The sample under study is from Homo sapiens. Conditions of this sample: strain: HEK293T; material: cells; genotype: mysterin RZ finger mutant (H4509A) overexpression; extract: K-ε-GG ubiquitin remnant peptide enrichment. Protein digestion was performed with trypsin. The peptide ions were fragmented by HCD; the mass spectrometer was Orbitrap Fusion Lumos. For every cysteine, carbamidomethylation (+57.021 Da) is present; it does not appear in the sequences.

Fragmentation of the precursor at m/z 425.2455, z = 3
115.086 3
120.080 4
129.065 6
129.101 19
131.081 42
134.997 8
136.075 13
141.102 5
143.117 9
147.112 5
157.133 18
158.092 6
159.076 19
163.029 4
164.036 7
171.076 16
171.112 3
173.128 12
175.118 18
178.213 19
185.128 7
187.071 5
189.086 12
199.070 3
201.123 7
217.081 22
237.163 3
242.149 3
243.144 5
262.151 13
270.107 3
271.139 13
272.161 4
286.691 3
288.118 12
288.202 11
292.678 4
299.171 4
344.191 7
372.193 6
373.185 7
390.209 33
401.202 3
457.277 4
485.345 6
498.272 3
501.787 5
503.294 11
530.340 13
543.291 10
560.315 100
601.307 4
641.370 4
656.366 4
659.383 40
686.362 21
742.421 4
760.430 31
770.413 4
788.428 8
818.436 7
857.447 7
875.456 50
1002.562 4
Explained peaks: a2 = 131.081, internal GL-CO = 143.117, internal AI-CO = 157.133, y1-NH3 = 158.092, b2 = 159.076, internal GL = 171.112, internal TV-CO = 173.128, y1 = 175.118, internal AI = 185.128, internal TV = 201.123, internal LQ = 242.149, y4-H2O++ = 243.144, y2 = 262.151, b3 = 272.161, b5-H2O++ = 299.171, internal K[GG]T = 344.191, y3-NH3 = 373.185, y3 = 390.209, internal IK[GG]T = 457.277, y8++ = 501.787, y4 = 503.294, y5-NH3 = 543.291, y5 = 560.315, y6-H2O = 641.370, y6 = 659.383, y7-H2O = 742.421, y7 = 760.430, y8 = 1002.562
Call: SAIK[GG]TVGLQSR (99%)
Elemental formula: C53H96N18O18
Mass error: -0.3 ppm
Matched intensity: 56%
Bonds covered: 9 of 10
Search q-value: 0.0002
Precursor neutral mass: 1272.715 Da
Order taken from the database: S1-A2